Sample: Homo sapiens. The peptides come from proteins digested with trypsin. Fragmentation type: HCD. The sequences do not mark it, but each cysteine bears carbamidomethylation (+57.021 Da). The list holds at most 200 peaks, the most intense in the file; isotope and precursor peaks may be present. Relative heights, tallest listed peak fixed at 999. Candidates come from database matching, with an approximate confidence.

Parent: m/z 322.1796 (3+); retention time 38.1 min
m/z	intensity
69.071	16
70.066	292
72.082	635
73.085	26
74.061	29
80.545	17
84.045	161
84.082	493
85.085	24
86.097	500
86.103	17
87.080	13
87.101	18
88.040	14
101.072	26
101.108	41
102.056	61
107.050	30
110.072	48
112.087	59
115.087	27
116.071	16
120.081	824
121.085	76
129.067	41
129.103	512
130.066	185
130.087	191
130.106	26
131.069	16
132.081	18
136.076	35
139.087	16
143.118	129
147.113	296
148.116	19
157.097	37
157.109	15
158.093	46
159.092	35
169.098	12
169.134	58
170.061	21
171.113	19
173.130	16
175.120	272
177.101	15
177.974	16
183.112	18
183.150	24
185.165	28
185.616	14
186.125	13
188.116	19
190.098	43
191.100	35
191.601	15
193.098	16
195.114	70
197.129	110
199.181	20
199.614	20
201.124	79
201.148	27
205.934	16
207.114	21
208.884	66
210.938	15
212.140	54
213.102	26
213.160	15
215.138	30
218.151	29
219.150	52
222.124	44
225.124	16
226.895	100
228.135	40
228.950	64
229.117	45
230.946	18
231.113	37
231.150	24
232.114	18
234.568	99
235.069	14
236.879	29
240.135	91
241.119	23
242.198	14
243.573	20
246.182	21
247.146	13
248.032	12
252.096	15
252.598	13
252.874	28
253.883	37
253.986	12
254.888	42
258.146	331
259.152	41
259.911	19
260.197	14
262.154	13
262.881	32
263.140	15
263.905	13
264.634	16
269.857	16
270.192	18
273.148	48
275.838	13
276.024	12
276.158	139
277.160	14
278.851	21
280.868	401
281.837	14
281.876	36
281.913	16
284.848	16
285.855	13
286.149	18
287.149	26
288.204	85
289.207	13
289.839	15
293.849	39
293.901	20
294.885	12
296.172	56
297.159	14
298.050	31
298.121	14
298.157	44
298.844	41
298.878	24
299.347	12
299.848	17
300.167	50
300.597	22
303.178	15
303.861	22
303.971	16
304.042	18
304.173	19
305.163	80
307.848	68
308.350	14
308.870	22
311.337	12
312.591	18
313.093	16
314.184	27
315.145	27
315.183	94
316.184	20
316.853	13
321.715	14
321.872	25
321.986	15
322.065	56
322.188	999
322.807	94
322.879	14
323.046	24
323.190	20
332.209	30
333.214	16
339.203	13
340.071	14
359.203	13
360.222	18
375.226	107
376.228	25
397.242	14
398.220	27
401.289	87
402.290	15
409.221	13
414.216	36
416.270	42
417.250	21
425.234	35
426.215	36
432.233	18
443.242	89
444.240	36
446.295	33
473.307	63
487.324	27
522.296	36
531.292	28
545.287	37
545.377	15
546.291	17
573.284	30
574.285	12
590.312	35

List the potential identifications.
KWQFVEK
P(correct): 98%
Alternative assignments: -

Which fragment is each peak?
y1: 147.113
y1++: 74.061
y2: 276.158
y3: 375.226
y3++: 188.116
y4: 522.296
b2: 315.183
b2++: 158.093
b3: 443.242
b3++: 222.124
b4: 590.312
y1-H2O: 129.103
y1-NH3: 130.087
y2-H2O: 258.146
b2-NH3: 298.157
b3-H2O: 425.234
b3-NH3: 426.215
b4-NH3: 573.284
b4-NH3++: 287.149
a1: 101.108
immonium V: 72.082
immonium E-H2O: 84.045
immonium K-NH3: 84.082
immonium Q: 101.072
immonium E: 102.056
immonium F: 120.081
immonium W: 159.092
immonium V 13C: 73.085
immonium K-NH3 13C: 85.085
immonium F 13C: 121.085
y1-H2O 13C: 130.106
y1 13C: 148.116
y2-H2O 13C: 259.152
y2 13C: 277.160
b2 13C: 316.184
y3 13C: 376.228
b4-NH3 13C: 574.285

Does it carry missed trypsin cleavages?
Yes: after K1 (1 in all).

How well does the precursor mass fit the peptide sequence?
With a calculated m/z of 322.1799, the error comes to -0.9 ppm.

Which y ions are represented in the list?
y1, y2, y3 and y4.